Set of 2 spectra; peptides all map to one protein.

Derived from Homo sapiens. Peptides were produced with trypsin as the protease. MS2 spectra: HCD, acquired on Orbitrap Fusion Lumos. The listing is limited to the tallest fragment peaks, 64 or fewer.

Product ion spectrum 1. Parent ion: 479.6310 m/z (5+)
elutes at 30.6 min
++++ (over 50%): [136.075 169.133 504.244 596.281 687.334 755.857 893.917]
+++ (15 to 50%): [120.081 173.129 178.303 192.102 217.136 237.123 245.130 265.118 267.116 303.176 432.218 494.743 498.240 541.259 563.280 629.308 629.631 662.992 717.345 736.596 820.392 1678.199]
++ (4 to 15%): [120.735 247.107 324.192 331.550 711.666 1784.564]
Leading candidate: IMYTVFEHTFHVREGDEQR [99%]
Ions assigned: imm(F) at 120.081; imm(Y) at 136.075; a2 at 217.136; b2 at 245.130; y4-18^2+ at 265.118; y2 at 303.176; y3 at 432.218; y8^2+ at 494.743; y12^3+ at 504.244; y9^2+ at 563.280; y14^3+ at 596.281; y15^3+ at 629.308; y16^3+ at 662.992; y11^2+ at 687.334; y17^3+ at 717.345; y12^2+ at 755.857; y13^2+ at 820.392; y14^2+ at 893.917

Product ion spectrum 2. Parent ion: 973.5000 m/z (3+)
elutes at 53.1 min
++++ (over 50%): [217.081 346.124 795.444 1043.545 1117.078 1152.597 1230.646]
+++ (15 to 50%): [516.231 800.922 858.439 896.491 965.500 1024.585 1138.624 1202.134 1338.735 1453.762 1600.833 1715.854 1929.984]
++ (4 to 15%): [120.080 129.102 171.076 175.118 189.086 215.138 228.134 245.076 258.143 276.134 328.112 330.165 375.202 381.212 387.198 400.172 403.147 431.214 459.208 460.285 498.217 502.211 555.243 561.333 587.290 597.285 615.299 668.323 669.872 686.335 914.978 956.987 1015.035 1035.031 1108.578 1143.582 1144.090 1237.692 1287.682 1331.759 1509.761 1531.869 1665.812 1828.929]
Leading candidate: TDEIGVAFGVTIDFDTVNKTPHTATLR [99%]
Ions assigned: imm(F) at 120.080; y1 at 175.118; a2 at 189.086; TI internal at 215.138; b2 at 217.081; GVA internal at 228.134; DE internal at 245.076; GVT internal at 258.143; AFG internal at 276.134; b3-18 at 328.112; TID internal at 330.165; b3 at 346.124; GVAF internal at 375.202; a4 at 431.214; b4 at 459.208; y4 at 460.285; b5-18 at 498.217; b5 at 516.231; y5 at 561.333; b6-18 at 597.285; b6 at 615.299; b7-18 at 668.323; y12^2+ at 669.872; b7 at 686.335; y7 at 795.444; y14^2+ at 800.922; y15^2+ at 858.439; y8 at 896.491; y16^2+ at 914.978; y17-17^2+ at 956.987; y17^2+ at 965.500; y18^2+ at 1015.035; y9 at 1024.585; y19-17^2+ at 1035.031; y19^2+ at 1043.545; y20-17^2+ at 1108.578; y20^2+ at 1117.078; y10 at 1138.624; y21-18^2+ at 1143.582; y21-17^2+ at 1144.090; y21^2+ at 1152.597; y22^2+ at 1202.134; y23^2+ at 1230.646; y11 at 1237.692; y12 at 1338.735; y13 at 1453.762; y14 at 1600.833; y15 at 1715.854; y16 at 1828.929; y17 at 1929.984

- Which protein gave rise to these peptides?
  Glycine--tRNA ligase (GARS1, P41250).

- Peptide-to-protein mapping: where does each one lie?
  IMYTVFEHTFHVREGDEQR (584-602), TDEIGVAFGVTIDFDTVNKTPHTATLR (661-687).

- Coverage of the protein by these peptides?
  Covered: 46 of 739 residues = 6%.